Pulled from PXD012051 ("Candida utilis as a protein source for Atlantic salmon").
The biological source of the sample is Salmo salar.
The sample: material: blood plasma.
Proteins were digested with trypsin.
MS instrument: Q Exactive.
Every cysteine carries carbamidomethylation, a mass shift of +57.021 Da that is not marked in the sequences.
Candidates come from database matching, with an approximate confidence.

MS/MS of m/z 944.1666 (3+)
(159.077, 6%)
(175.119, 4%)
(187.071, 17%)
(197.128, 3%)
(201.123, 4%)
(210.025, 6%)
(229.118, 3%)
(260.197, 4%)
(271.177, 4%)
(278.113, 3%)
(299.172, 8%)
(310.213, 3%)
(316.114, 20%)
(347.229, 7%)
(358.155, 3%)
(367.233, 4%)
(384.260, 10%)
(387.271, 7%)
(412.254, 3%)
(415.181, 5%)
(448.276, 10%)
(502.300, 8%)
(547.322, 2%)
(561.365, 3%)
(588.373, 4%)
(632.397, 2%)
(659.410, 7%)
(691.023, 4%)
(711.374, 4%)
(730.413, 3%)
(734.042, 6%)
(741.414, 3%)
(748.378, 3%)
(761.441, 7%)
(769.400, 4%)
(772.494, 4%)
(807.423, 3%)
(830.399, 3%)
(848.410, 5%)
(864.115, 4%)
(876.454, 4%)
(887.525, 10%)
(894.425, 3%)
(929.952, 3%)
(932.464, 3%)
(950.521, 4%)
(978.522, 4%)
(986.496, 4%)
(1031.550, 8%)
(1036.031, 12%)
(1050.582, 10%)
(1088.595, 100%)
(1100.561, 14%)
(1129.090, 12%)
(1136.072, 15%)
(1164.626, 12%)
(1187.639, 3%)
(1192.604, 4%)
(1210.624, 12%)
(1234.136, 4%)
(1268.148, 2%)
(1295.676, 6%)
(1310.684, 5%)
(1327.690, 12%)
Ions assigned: 260.197 -> y2+ | 347.229 -> y3+ | 448.276 -> y4+ | 561.365 -> y5+ | 632.397 -> y6+ | 761.441 -> y7+ | 1310.684 -> y12+ | 299.172 -> b4+ | 412.254 -> b5+ | 769.400 -> b8+ | 932.464 -> b9+ | 1187.639 -> b11+ | 711.374 -> b13++ | 1234.136 -> b23-NH3++ | 271.177 -> a4+ | 384.260 -> a5+
Likeliest peptide: AGLGLYGHYVRPHVGTYLDEAITSIK
Confidence: almost certain, 99%
Molecular formula: C130H200N34O37 | Calculated mass: 2829.4814 Da | Precursor error: -1.2 ppm | Backbone bonds with an ion: 13 of 25 | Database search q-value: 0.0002 | Observed mass: 2829.478 Da | Peptide ends: one end was not made by the enzyme | Residues the ladder does not order: A1-G4, Y6-H8, V10-R11, P12-H13, G15-D19, I25-K26